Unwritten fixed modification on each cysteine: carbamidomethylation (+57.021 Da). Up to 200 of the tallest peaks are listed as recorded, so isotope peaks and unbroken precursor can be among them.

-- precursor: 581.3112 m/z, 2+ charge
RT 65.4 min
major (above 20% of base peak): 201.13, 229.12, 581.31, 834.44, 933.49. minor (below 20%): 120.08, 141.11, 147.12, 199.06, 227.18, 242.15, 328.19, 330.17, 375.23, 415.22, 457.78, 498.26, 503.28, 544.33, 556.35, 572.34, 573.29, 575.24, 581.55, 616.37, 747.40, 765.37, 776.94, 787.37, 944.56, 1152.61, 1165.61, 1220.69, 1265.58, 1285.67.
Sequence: DLVSMIQDLK (near certain)
Modifications: none; Formula: C50H88N12O17S; Calculated monoisotopic mass: 1160.6111 Da; Error: -2.8 ppm; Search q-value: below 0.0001; Precursor neutral mass: 1160.608 Da; Order not shown by the fragments: D1-L2, Q7-K10
Marked peaks: 201.13 a2, 229.12 b2, 242.15 internal IQ, 415.22 b4, 503.28 y4, 581.31 parent²⁺, 616.37 y5, 747.40 y6, 834.44 y7, 933.49 y8

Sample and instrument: Protease used: trypsin.